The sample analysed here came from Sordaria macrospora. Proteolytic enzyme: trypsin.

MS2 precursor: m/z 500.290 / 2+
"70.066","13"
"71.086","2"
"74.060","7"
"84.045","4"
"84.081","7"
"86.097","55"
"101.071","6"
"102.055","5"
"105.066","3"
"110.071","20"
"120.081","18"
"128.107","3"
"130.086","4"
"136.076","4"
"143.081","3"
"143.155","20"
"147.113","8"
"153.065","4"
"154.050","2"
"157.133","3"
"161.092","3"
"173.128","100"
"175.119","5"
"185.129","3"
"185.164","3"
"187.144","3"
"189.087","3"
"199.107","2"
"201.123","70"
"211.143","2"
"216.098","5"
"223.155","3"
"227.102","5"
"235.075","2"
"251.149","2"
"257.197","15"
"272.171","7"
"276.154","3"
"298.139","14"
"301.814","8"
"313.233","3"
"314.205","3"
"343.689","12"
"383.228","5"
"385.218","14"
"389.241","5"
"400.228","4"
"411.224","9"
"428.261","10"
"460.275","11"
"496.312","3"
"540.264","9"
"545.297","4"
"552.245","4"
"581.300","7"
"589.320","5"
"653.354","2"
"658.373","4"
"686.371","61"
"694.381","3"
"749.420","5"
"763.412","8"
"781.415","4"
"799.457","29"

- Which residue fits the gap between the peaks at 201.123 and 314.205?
  Peak-to-peak difference 113.082; matches leucine or isoleucine (L/I), residue mass 113.084.

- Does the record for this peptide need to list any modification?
  Modifications to report: none.

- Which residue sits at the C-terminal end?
  It is lysine (K).

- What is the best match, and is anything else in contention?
  #1 TVLPEALEK, 0.99

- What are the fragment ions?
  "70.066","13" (immonium P)
"71.086","2" (unknown)
"74.060","7" (a1+)
"84.045","4" (immonium E-H2O)
"84.081","7" (immonium K-NH3)
"86.097","55" (immonium L/I)
"101.071","6" (unknown)
"102.055","5" (immonium E)
"105.066","3" (unknown)
"110.071","20" (unknown)
"120.081","18" (unknown)
"128.107","3" (unknown)
"130.086","4" (y1-NH3+)
"136.076","4" (unknown)
"143.081","3" (unknown)
"143.155","20" (unknown)
"147.113","8" (y1+)
"153.065","4" (unknown)
"154.050","2" (unknown)
"157.133","3" (internal AL-CO)
"161.092","3" (unknown)
"173.128","100" (a2+)
"175.119","5" (unknown)
"185.129","3" (internal AL)
"185.164","3" (unknown)
"187.144","3" (unknown)
"189.087","3" (unknown)
"199.107","2" (internal PE-CO)
"201.123","70" (b2+)
"211.143","2" (internal LP)
"216.098","5" (unknown)
"223.155","3" (unknown)
"227.102","5" (internal PE)
"235.075","2" (unknown)
"251.149","2" (unknown)
"257.197","15" (unknown)
"272.171","7" (unknown)
"276.154","3" (y2+)
"298.139","14" (internal PEA)
"301.814","8" (unknown)
"313.233","3" (unknown)
"314.205","3" (b3+)
"343.689","12" (y6++)
"383.228","5" (unknown)
"385.218","14" (unknown)
"389.241","5" (y3+)
"400.228","4" (y7++)
"411.224","9" (internal LPEA)
"428.261","10" (unknown)
"460.275","11" (y4+)
"496.312","3" (unknown)
"540.264","9" (internal PEALE)
"545.297","4" (unknown)
"552.245","4" (unknown)
"581.300","7" (unknown)
"589.320","5" (y5+)
"653.354","2" (unknown)
"658.373","4" (unknown)
"686.371","61" (y6+)
"694.381","3" (unknown)
"749.420","5" (unknown)
"763.412","8" (unknown)
"781.415","4" (unknown)
"799.457","29" (y7+)

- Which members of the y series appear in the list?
  y1, y2, y3, y4, y5, y6 and y7.

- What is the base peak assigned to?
  m/z 173.128: a2+, the first 2 residues (TV), charge 1+, minus CO.